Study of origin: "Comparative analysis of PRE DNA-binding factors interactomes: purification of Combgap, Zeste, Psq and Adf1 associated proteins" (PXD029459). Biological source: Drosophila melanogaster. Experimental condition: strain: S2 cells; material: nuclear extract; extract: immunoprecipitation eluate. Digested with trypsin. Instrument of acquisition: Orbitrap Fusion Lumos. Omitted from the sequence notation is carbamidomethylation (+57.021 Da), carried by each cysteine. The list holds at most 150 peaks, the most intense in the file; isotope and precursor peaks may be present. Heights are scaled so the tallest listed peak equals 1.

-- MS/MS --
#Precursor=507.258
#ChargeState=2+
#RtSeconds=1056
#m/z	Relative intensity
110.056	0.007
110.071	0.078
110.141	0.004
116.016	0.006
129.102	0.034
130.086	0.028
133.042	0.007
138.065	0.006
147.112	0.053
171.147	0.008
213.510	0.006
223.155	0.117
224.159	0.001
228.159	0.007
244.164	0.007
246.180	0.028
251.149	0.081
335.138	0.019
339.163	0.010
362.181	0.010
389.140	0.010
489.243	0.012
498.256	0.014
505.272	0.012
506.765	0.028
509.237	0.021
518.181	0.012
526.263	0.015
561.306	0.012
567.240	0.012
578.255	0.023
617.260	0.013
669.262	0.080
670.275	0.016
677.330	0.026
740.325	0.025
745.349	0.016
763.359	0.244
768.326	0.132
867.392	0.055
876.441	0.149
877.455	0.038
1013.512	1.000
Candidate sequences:
#1 HIEECVVK (prob. 0.99)
Monoisotopic mass: 1012.5012 Da; Matched intensity: 47%; Bonds covered: 6 of 7; Protein: Carnosine dipeptidase 2, isoform A (Cndp2, Q8MT58); Position in protein: 357-364; Organism: Drosophila melanogaster; Neutral mass: 1012.501 Da
Assignments:
y6 763.359
y7 876.441
b6 768.326
a2 223.155
b2 251.149
b5 669.262
immonium H 110.071
b7 867.392
y1 147.112
y1-H2O 129.102
y1-NH3 130.086
y2 246.180
b4 509.237
b5++ 335.138
y6-H2O 745.349
precursor-H2O++ 498.256
y4 505.272
b3-H2O 362.181
immonium C(cam) 133.042
a2 isotope 224.159